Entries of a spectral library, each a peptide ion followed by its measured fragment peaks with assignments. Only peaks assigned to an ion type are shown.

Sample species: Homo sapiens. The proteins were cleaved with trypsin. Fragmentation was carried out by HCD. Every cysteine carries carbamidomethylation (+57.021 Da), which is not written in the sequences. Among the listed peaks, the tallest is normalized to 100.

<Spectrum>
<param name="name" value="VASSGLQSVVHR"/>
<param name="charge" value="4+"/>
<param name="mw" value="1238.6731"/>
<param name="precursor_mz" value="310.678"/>
<peak_mz>411.25 354.70 175.12 354.20 597.35 402.20 384.19 510.32 171.11 206.13 110.07 299.18 143.12 240.14 708.39 303.13 294.17 156.59</peak_mz>
<relInt>100 87 61 58 32 29 25 22 21 20 18 18 17 13 11 10 10 10</relInt>
<annotation>"y3" "y6-NH3^2" "y1" "y6-H2O^2" "y5" "b5" "b5-H2O" "y4" "b2" "y3^2" "imm. H" "y5^2" "a2" "b3-H2O" "y6-NH3" "int. ASSG" "y2-H2O" "y2^2"</annotation>
</Spectrum>
Est. probability: 0.99

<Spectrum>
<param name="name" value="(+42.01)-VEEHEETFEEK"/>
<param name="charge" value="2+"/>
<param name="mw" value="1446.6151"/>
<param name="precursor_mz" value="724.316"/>
<peak_mz>129.10 110.07 102.06 147.11 258.14 120.08 114.09 276.15 130.09 142.09 271.13 537.23 666.27 1048.45 524.74 911.40 241.08 896.36 267.11 795.31 878.34 387.18 1172.47 378.14 259.09 396.15 1025.41 653.31 782.35 249.10</peak_mz>
<relInt>100 97 89 74 65 49 48 47 46 40 35 32 28 27 27 27 24 23 22 22 21 21 21 21 20 17 16 16 15 15</relInt>
<annotation>"y1-H2O" "imm. H" "imm. E" "y1" "y2-H2O" "imm. F" "a1" "y2" "y1-NH3" "b1" "b2" "b4" "b5" "y8" "y8^2" "y7" "int. EE-H2O" "b7" "int. EH" "b6" "b7-H2O" "y3-H2O" "b9" "int. EEH-H2O" "int. EE" "int. EEH" "b8-H2O" "y5" "y6" "int. EH-H2O"</annotation>
</Spectrum>
Est. probability: 0.99

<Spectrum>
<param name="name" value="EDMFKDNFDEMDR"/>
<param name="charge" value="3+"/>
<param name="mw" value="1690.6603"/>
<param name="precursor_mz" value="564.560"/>
<peak_mz>120.08 175.12 550.23 665.25 421.19 263.10 862.34 245.08 235.11 585.75 1041.38 532.22 290.14 276.17 217.08 585.24</peak_mz>
<relInt>100 38 35 34 24 17 13 12 11 10 9 9 8 8 8 7</relInt>
<annotation>"imm. F" "y1" "y4" "y5" "y3" "int. FD" "b7-H2O" "b2" "int. FD-CO" "y9^2 iso1" "y8" "y4-H2O" "y2" "int. FK" "a2" "y9^2"</annotation>
</Spectrum>
Est. probability: 0.99